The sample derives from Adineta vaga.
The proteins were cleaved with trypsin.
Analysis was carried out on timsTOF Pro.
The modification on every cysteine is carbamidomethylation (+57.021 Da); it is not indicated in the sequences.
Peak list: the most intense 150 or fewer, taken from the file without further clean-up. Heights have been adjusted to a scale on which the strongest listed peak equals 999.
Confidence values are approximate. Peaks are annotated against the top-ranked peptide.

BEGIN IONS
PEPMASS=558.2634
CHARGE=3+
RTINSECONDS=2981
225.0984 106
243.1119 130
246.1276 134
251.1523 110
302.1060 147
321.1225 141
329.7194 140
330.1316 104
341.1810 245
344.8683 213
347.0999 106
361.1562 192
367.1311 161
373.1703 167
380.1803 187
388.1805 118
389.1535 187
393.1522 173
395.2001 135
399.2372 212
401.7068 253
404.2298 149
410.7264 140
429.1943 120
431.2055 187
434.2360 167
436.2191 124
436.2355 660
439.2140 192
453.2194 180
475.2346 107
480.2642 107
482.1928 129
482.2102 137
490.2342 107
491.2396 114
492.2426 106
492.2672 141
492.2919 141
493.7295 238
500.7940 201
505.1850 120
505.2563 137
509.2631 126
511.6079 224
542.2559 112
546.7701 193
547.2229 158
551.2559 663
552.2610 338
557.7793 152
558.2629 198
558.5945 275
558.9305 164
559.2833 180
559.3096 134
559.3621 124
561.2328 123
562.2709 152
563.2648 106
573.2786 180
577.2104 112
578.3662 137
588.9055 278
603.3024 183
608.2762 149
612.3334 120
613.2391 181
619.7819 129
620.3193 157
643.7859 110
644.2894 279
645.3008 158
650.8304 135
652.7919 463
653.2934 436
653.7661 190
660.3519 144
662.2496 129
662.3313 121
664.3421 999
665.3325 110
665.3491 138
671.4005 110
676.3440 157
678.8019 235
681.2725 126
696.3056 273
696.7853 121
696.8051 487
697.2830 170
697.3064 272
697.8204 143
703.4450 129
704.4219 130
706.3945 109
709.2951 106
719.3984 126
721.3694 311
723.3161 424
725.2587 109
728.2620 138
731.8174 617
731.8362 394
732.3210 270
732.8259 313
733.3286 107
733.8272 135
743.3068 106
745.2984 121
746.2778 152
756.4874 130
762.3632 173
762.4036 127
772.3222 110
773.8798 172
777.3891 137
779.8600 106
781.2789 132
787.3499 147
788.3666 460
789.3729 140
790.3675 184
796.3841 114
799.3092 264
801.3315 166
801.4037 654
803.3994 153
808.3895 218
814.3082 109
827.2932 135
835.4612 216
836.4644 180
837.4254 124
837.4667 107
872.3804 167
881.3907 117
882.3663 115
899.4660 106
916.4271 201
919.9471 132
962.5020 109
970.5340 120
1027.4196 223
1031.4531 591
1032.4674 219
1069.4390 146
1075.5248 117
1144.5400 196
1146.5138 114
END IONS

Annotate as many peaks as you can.
| m/z | ion |
|---|---|
| 361.1562 | internal-SCL |
| 436.2355 | y3 |
| 490.2342 | internal-IDFN |
| 551.2559 | y4 |
| 552.2610 | y4 M+1 |
| 558.2629 | p^3+ |
| 558.5945 | p^3+ M+1 |
| 558.9305 | p^3+ M+2 |
| 643.7859 | y10-H2O^2+ |
| 652.7919 | y10^2+ |
| 653.2934 | y10^2+ M+1 |
| 664.3421 | y5 |
| 665.3491 | y5 M+1 |
| 696.3056 | y11^2+ |
| 723.3161 | y12-NH3^2+ |
| 731.8174 | y12^2+ |
| 732.3210 | y12^2+ M+1 |
| 732.8259 | y12^2+ M+2 |
| 733.3286 | y12^2+ M+3 |
| 779.8600 | y13-NH3^2+ |
| 788.3666 | y13^2+ |
| 801.4037 | y6 |
| 872.3804 | b8 |
| 916.4271 | y7 |
| 1031.4531 | y8 |
| 1144.5400 | y9 |

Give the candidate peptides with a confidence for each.
  PLASCLDDHIDFNR - almost certain

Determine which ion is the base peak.
m/z 664.3421 is due to y5, that is, the last 5 residues (IDFNR), charge 1+.

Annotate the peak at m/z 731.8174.
Ion y12^2+ is the peak at m/z 731.8174: the last 12 residues (ASCLDDHIDFNR), charge 2+.